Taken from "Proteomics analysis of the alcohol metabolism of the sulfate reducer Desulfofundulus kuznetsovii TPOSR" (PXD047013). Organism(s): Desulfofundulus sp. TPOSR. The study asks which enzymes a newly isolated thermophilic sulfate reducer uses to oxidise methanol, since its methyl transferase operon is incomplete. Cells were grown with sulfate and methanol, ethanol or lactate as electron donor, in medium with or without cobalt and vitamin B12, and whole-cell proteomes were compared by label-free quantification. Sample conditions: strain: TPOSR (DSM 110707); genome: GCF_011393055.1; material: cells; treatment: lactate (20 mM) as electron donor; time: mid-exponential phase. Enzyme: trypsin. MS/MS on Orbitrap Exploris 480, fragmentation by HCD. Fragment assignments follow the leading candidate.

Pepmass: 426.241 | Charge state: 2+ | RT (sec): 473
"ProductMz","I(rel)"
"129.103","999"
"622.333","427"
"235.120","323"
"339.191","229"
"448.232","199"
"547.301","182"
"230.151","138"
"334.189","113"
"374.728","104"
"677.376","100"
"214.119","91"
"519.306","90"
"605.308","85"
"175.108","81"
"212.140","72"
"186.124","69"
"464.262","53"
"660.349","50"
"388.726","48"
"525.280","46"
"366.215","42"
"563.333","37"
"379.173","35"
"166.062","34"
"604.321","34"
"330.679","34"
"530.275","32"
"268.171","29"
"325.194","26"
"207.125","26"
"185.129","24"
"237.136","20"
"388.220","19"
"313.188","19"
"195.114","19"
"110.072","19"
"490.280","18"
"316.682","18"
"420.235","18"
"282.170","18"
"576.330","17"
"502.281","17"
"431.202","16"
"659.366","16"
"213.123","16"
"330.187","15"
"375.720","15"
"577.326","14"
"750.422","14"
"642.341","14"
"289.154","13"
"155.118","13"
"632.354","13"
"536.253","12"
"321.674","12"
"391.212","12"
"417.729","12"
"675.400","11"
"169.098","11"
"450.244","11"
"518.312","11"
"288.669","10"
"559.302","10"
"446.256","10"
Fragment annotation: y2 +VG at 175.108 | y3 +N at 289.154 | y4 +V at 388.220 | y5 +H at 525.280 | y6 +P at 622.333 | y7 +K at 750.422 | y7++ at 375.720 | b2 +TK at 230.151 | b4 +PH at 464.262 | b5 +V at 563.333 | b5++ at 282.170 | b6 +N at 677.376 | b6++ at 339.191 | b7++ +V at 388.726 | y6-NH3 at 605.308 | b2-H2O at 212.140 | b2-NH3 at 213.123 | b4-H2O at 446.256 | b6-H2O at 659.366 | b6-NH3 at 660.349 | b6-H2O++ at 330.187 | b6-NH3++ at 330.679 | precursor-NH3++ at 417.729 | internal VNV at 313.188 | internal PHV at 334.189 | internal PHVN at 448.232 | internal HVNV at 450.244 | internal PHVNV at 547.301 | immonium H at 110.072
Proposed peptides: {"TKPHVNVG": "firm, 99%"}
Modified residues: none; Elemental formula: C37H62N12O11; Calculated monoisotopic mass: 850.4661 Da; Intensity explained: 48%; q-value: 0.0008; Observed mass: 850.467 Da; Termini: one end was not made by the enzyme; Order taken from the database: none